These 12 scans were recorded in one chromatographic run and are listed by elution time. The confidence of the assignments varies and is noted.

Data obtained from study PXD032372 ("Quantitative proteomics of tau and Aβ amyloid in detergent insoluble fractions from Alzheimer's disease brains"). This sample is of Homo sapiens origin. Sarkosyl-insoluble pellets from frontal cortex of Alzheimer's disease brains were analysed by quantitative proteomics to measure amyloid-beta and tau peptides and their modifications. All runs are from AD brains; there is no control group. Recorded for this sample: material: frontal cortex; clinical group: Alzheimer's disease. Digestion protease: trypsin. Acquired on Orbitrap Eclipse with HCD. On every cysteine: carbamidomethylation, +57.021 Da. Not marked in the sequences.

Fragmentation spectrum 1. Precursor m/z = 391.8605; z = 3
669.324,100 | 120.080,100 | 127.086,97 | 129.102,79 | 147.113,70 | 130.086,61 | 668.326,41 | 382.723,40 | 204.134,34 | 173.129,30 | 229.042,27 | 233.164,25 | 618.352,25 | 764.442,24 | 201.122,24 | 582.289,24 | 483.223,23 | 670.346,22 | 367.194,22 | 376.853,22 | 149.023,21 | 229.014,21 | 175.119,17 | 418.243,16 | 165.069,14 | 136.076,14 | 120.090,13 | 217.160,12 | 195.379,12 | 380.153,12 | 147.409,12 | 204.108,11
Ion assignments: none
Possible sequences: unknown
Observed mass: 1172.560 Da

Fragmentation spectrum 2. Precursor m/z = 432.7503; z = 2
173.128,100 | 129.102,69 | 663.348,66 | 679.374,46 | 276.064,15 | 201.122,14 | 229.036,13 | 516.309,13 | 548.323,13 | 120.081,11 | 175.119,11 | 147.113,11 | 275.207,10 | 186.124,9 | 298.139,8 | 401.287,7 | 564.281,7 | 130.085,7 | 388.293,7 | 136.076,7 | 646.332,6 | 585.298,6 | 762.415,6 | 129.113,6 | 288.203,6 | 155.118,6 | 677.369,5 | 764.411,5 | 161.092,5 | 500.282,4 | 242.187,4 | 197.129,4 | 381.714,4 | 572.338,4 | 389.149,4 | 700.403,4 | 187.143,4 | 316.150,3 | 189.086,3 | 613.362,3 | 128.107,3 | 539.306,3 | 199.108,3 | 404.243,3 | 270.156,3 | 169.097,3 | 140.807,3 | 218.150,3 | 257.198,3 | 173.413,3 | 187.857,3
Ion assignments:
175.119  y1
288.203  y2
401.287  y3
516.309  y4
679.374  y5
404.243  y6++
186.124  b2
169.097  b2-NH3
129.113  imm(R)
136.076  imm(Y)
Possible sequences:
- GKYDLLR: highly likely, 95%
Elemental formula: C39H65N11O11 | Explained intensity: 19% | Source protein: Small ribosomal subunit protein mS22 (MRPS22, P82650) | Taxon: Homo sapiens | Observed mass: 863.486 Da

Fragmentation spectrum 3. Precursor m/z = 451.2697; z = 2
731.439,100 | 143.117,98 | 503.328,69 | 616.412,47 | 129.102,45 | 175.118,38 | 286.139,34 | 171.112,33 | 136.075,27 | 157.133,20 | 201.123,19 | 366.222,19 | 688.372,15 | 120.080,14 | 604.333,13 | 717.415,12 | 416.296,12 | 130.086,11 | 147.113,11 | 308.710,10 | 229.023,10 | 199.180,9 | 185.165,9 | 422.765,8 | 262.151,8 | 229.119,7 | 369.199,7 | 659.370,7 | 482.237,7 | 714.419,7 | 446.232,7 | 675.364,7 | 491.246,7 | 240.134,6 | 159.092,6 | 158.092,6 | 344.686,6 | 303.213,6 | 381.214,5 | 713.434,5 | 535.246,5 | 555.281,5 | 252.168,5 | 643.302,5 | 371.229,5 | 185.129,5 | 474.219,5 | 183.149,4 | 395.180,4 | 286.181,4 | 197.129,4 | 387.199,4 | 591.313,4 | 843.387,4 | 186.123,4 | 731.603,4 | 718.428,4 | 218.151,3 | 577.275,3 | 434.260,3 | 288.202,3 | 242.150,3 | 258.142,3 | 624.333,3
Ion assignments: none
Possible sequences: none found
Observed mass: 900.525 Da

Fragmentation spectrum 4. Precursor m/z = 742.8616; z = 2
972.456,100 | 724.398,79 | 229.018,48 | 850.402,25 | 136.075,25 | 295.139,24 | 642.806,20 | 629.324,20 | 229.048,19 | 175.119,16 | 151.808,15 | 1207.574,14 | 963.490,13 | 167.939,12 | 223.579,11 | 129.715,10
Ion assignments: none
Possible sequences: no peptide assigned
Observed mass: 1483.709 Da

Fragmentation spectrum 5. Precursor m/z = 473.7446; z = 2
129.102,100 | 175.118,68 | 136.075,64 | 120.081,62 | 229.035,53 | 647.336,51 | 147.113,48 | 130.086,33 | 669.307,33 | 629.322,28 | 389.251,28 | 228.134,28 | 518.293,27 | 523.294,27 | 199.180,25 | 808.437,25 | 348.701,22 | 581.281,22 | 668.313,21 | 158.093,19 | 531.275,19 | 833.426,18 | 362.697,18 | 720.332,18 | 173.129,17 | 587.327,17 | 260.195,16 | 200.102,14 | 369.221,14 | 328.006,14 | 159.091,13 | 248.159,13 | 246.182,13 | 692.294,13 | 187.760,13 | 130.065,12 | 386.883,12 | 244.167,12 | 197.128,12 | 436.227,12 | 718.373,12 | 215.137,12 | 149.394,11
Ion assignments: none
Possible sequences: no confident match
Observed mass: 945.475 Da

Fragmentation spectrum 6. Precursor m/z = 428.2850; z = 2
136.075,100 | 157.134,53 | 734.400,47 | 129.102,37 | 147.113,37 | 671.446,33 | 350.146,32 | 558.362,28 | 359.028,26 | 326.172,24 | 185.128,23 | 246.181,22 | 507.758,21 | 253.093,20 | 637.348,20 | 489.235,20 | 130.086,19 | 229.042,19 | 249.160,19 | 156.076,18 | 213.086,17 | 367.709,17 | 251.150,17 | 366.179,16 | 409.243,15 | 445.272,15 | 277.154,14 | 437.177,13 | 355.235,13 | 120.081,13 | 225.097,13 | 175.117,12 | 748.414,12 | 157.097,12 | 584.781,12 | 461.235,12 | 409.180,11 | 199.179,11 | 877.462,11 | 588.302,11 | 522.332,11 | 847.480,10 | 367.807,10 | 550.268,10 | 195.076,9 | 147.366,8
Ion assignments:
147.113  y1
246.181  y2
445.272  y4
558.362  y5
671.446  y6
185.128  b2
129.102  y1-H2O
130.086  y1-NH3
522.332  b5-NH3
157.134  a2
355.235  internal LIQ
Possible sequences:
- ALLIQAVK: highly likely, 85%
Elemental formula: C40H74N10O10 | Explained intensity: 31% | Source protein: Tumor protein p63-regulated gene 1-like protein (TPRG1L, Q5T0D9) | Taxon: Homo sapiens | Observed mass: 854.555 Da

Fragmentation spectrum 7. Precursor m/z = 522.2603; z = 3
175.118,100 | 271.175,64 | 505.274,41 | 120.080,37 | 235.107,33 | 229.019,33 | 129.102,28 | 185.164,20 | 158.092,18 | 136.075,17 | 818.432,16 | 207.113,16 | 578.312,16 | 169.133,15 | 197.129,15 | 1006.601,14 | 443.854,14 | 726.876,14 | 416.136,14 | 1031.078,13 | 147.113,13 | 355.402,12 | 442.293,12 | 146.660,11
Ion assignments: none
Possible sequences: no peptide assigned
Observed mass: 1563.759 Da

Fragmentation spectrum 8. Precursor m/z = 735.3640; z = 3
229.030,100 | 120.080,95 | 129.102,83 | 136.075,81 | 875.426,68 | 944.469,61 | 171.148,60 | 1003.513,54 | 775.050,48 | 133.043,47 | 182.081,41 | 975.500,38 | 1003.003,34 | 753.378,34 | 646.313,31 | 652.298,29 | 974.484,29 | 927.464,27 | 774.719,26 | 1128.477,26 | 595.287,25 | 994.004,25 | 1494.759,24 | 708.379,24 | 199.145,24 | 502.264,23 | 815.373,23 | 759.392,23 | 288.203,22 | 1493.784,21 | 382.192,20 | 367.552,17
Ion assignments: none
Possible sequences: unidentified
Observed mass: 2203.070 Da

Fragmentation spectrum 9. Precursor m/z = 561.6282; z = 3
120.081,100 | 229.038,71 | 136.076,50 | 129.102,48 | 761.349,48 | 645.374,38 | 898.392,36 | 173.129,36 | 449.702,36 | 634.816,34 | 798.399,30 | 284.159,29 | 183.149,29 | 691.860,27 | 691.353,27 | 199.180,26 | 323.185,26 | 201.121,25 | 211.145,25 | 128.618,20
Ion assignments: none
Possible sequences: unassigned
Observed mass: 1681.863 Da

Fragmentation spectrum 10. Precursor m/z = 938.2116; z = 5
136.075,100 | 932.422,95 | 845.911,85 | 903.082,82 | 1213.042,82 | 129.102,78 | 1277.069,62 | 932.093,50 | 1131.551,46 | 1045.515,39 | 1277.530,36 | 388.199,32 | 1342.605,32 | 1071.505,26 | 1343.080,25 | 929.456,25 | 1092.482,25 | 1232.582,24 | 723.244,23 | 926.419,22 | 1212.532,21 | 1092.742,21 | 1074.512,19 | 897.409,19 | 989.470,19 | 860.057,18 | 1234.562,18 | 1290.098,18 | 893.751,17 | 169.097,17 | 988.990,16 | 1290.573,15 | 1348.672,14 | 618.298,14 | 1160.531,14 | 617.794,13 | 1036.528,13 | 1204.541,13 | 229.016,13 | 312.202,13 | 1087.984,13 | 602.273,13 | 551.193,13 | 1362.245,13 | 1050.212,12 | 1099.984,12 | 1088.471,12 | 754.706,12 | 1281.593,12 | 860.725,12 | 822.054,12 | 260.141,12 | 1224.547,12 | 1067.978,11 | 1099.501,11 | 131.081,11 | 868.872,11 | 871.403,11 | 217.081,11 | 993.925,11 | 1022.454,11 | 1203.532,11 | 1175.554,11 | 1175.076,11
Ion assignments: none
Possible sequences: not identified
Observed mass: 4686.022 Da

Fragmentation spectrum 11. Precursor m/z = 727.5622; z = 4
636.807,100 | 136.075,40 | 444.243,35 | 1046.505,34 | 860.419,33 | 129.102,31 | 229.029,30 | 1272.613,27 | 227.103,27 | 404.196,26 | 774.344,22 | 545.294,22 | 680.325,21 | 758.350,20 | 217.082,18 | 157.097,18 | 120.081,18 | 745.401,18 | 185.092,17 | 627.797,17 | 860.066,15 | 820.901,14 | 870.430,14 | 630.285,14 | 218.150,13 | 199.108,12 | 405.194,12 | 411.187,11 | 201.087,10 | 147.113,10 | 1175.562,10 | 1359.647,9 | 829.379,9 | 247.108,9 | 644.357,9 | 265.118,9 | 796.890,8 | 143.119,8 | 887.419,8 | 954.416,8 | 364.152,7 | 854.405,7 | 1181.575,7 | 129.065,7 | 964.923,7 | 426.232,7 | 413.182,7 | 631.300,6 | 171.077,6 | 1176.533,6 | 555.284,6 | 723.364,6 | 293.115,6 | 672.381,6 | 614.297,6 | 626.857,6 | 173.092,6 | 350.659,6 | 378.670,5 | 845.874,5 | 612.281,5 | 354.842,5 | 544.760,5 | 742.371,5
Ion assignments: none
Possible sequences: unknown
Observed mass: 2906.220 Da

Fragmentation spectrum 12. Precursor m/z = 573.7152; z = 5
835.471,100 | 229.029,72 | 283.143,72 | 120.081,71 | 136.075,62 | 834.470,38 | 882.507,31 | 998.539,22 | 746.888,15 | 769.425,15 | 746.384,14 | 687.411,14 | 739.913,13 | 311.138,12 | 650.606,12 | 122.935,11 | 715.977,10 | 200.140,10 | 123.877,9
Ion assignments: none
Possible sequences: unidentified
Observed mass: 2863.540 Da